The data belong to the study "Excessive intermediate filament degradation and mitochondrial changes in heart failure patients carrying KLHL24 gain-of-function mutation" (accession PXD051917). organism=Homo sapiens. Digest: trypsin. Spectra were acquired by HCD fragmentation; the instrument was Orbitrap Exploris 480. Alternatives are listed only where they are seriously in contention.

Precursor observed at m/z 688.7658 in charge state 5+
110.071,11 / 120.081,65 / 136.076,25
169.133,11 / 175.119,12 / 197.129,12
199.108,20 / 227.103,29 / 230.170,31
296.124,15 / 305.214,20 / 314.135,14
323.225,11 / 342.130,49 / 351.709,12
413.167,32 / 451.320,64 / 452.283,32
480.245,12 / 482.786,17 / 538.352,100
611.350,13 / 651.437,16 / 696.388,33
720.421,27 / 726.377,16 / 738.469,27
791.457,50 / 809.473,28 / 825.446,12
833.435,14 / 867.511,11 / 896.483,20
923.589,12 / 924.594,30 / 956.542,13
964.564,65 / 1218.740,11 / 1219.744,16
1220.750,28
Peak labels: {"y1 +K(+304.21)": 451.320, "y2 +S": 538.352, "y3 +I": 651.437, "y4 +S": 738.469, "y5 +E": 867.511, "y6 +P": 964.564, "y6²⁺": 482.786, "b5": 720.421, "b6 +A": 791.457, "int(ESP-H2O)": 296.124, "int(ESP)": 314.135, "int(PED)": 342.130, "int(PEDA)": 413.167, "imm. Y": 136.076, "tag ion": 305.214}
Rank 1: (+304.21)-SLGTGAPVIESPYGETISPEDAPESISK(+304.21) (highly likely)
Modified residues: a TMTpro tag on the N-terminus and a TMTpro tag on K28
Calculated monoisotopic mass: 3438.7903 Da
Mass error: +0.7 ppm
Matched intensity: 51%
Species: Homo sapiens
Precursor neutral mass: 3438.793 Da
Order taken from the database: S1-G5, P7-A22